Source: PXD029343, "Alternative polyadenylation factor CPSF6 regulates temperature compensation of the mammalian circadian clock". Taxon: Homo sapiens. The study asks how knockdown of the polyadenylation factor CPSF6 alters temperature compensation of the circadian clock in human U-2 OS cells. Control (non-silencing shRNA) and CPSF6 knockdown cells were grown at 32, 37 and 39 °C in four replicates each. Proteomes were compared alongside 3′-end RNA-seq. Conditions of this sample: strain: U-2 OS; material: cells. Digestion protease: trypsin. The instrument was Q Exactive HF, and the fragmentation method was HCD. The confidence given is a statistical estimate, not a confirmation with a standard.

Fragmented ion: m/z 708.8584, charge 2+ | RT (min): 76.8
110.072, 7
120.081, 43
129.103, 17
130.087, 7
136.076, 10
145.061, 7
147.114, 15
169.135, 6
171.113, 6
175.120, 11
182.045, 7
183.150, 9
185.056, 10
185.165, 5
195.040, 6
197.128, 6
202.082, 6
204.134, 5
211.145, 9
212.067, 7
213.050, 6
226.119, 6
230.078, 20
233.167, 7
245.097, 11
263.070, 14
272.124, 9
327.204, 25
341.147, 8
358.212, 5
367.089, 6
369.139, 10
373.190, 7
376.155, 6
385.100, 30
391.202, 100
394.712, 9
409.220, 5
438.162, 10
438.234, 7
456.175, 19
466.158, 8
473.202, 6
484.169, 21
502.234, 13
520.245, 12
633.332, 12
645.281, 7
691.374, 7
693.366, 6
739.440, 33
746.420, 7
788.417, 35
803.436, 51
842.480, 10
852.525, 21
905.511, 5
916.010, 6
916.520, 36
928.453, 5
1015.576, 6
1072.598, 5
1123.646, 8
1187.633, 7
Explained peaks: y3 at 391.202; y7 at 803.436; y8 at 916.520; y7-CH4SO at 739.440; b4-NH3 at 385.100; y3-CH4SO at 327.204; y8-CH4SO at 852.525; b5-NH3 at 484.169; b2 at 230.078; y1-H2O at 129.103; y1 at 147.114; y4-H2O at 502.234; y4 at 520.245; y5 at 633.332; PM[Oxidation] internal at 245.097; N[Deamidated]GV internal at 272.124; y11-CH4SO at 1123.646; y11 at 1187.633; y3-H2O at 373.190; y1-NH3 at 130.087; y6 at 746.420; b2-H2O at 212.067; a2 at 202.082; b2-NH3 at 213.050; IG internal at 171.113
Leading candidate: DNN[Deamidated]GVIGLLEPM[Oxidation]K [fairly confident, 95%]
Molecular formula: C60H101N15O22S
Theoretical neutral mass: 1415.6966 Da
Cleavages seen: 8 of 12
Organism: Homo sapiens
Order not shown by the fragments: D1-N2, N3-V5, P11-M12